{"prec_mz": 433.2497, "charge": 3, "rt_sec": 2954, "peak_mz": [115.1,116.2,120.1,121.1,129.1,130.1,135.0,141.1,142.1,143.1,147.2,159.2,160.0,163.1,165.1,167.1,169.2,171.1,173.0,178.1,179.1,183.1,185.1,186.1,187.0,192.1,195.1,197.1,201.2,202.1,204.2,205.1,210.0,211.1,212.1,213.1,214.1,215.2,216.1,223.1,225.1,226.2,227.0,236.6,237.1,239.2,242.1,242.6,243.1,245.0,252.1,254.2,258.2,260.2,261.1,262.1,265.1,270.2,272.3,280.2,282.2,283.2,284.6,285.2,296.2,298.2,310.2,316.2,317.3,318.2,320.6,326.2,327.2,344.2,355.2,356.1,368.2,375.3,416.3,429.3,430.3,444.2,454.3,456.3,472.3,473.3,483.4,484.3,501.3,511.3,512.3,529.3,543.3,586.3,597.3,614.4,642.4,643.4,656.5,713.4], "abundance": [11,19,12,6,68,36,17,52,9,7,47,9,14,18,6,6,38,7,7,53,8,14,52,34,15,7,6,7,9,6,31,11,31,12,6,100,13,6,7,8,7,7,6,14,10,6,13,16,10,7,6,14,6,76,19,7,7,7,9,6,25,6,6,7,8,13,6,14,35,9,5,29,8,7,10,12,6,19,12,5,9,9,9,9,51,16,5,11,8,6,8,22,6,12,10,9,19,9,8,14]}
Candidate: VLKE[Carbamidomethyl]DALPDLK (prob. 0.30) / VLKED[Carbamidomethyl]ALPDLK (prob. 0.25) / [Carbamidomethyl]-VLKEDALPDLK (prob. 0.10) / VLK[Carbamidomethyl]EDALPDLK (prob. 0.05)
Measured neutral mass: 1296.727 Da
Assigned peaks (top candidate): 213.1 = b2, 260.2 = y2, 129.1 = y1-H2O, 185.1 = a2, 472.3 = y4, 147.2 = y1, 642.4 = b5, 375.3 = y3, 473.3 = y4 iso1, 713.4 = b6, 643.4 = b5 iso1, 454.3 = y4-H2O, 656.5 = y6

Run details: The protease here was trypsin. Method used for fragmentation: HCD. Low-resolution MS/MS; allow 0.5 m/z on fragment masses.